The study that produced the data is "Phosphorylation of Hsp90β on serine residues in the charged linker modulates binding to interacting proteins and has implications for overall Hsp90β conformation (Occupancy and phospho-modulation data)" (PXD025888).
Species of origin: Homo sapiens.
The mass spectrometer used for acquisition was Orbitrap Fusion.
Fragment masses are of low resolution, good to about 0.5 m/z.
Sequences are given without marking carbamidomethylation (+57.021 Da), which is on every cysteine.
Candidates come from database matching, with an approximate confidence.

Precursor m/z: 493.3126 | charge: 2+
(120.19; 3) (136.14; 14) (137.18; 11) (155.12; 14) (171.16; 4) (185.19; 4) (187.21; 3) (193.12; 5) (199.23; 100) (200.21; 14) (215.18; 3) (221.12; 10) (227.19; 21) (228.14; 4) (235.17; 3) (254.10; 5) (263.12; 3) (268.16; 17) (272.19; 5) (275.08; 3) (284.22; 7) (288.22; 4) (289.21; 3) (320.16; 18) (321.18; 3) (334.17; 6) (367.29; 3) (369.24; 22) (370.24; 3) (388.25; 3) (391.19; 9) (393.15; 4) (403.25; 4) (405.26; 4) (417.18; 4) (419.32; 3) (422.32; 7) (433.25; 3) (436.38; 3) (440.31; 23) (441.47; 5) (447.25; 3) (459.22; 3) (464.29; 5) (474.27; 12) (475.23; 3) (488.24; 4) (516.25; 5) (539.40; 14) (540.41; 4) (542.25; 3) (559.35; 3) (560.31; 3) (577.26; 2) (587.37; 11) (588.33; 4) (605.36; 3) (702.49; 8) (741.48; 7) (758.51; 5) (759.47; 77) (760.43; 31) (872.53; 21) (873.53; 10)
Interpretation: LLGYVATLK[+8.0142] [high, 99%]
Modifications: a heavy SILAC label on K9; Chemical formula: C41[13C]6H80N8[15N]2O12; Mass error: +0.7 ppm; Intensity explained: 67%; Taxon: Homo sapiens; Neutral mass: 984.611 Da
Fragment assignments:
imm Y: 136.14
y1: 155.12
a2: 199.23
y4++: 221.12
b2: 227.19
y2: 268.16
b3: 284.22
y3: 369.24
y3 M+1: 370.24
a4: 419.32
y4-H2O: 422.32
y4: 440.31
y4 M+1: 441.47
b4: 447.25
y5: 539.40
y5 M+1: 540.41
y6: 702.49
y7-H2O: 741.48
y7: 759.47
y7 M+1: 760.43
y8: 872.53
y8 M+1: 873.53